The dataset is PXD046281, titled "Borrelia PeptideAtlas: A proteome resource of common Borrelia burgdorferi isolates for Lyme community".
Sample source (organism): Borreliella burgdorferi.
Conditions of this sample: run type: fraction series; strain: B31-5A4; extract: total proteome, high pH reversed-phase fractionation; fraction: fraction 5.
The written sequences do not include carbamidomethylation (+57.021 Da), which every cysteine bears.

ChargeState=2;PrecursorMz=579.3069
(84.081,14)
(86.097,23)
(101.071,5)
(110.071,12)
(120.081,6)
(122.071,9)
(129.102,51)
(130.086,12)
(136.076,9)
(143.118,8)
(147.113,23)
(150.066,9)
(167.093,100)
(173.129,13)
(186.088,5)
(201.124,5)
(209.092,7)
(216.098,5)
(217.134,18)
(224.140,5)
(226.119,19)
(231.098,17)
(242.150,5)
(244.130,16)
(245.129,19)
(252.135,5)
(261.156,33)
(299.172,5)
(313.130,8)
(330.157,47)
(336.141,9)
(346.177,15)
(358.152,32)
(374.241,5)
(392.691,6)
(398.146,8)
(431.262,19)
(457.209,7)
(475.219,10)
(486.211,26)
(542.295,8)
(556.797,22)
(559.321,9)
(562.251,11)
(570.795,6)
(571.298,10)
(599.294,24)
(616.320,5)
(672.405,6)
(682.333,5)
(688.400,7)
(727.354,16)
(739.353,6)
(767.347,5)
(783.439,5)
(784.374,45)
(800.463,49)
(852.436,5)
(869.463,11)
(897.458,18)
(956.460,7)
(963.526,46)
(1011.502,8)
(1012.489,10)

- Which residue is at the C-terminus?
  The residue is lysine (K).

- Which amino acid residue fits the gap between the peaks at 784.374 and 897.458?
  Taking the difference yields 113.084, in agreement with leucine or isoleucine (L/I), residue mass 113.084.

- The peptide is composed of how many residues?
  9 residues long.

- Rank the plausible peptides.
  Y[+79.9663]IKEIGLNK
Confidence in the match: high

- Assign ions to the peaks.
  147.113: y1 | 261.156: y2 | 374.241: y3 | 431.262: y4 | 727.354: b5 | 784.374: b6 | 392.691: b6^2 | 897.458: b7 | 1011.502: b8 | 129.102: y1-H2O | 130.086: y1-NH3 | 244.130: y2-NH3 | 767.347: b6-NH3 | 869.463: a7 | 570.795: p-NH3^2 | 84.081: imm K-NH3 | 86.097: imm L/I | 136.076: imm Y